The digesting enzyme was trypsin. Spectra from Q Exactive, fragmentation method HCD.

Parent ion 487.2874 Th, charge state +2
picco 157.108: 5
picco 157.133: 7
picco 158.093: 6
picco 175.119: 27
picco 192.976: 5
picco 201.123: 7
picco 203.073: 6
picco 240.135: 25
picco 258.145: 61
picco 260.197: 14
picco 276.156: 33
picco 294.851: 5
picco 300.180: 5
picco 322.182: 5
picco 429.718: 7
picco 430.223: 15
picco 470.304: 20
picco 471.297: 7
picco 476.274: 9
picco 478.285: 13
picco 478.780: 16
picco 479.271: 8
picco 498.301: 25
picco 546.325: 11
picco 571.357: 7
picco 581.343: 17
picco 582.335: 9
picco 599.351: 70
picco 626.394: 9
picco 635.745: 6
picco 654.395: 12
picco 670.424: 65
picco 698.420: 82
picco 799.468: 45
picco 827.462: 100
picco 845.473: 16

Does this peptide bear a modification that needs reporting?
No modification to report.

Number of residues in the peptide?
The peptide is 8 residues long.

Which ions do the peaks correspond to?
ion	m/z
y2	276.156
y4	476.274
b4	498.301
b5	599.351
b5++	300.180
b6	698.420
b7	827.462
y2-H2O	258.145
b5-H2O	581.343
a5	571.357
a6	670.424
a7	799.468
precursor-H2O++	478.285
precursor-NH3++	478.780
TV internal	201.123

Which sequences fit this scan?
1. RVLETVEK (98%)

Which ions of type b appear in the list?
b4, b5, b6 and b7.

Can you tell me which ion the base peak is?
The m/z 827.462 peak is b7, meaning the first 7 residues (RVLETVE), charge 1+.